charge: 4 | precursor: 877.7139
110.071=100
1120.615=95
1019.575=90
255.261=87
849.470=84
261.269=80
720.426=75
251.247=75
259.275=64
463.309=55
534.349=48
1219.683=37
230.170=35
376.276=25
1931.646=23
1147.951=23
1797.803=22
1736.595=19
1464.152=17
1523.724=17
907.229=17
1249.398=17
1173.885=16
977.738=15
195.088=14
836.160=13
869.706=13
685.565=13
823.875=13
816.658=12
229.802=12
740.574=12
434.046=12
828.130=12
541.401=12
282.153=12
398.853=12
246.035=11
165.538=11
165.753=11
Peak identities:
110.071	H immonium
195.088	int. HG
230.170	intact tag
376.276	y1+
463.309	y2+
534.349	y3+
720.426	y4+
849.470	y5+
1019.575	y7+
1120.615	y8+
1219.683	y9+
Proposed peptide: (tmt)-SGNK(tmt)FDETASLTEHGQQVTGIEWASK(tmt) - probable, 90%
Mods: a TMT 6/10/11-plex tag on the N-terminus, a TMT 6/10/11-plex tag on K4 and a TMT 6/10/11-plex tag on K26 | Chemical formula: C145[13C]12H246N37[15N]3O50 | Monoisotopic mass: 3506.8250 Da | Mass error: +0.4 ppm | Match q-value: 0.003 | Protein's organism: Mytilus galloprovincialis | Precursor neutral mass: 3506.826 Da | Order not shown by the fragments: S1-Q17, G20-I21

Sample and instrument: The analysed material came from Mytilus galloprovincialis. Mediterranean mussels were exposed for 7 and 28 days to seawater (control), an acetone solvent control, or 10 µg/L of the flame retardant TDCPP, and their gill proteomes were compared. Gill protein pools from the six treatments were labelled with TMT 6-plex, with one pool per treatment in each of three multiplexed experiments. Each experiment was split into eight high-pH reversed-phase fractions. Sample details: run type: fraction series; material: gills; mixed conditions: control, solvent control (acetone) and TDCPP 10 µg/L at 7 and 28 days; extract: high pH reversed-phase peptide fraction; fraction: fraction 6. The protein sample was treated with trypsin for digestion. Recorded on LTQ Orbitrap Elite.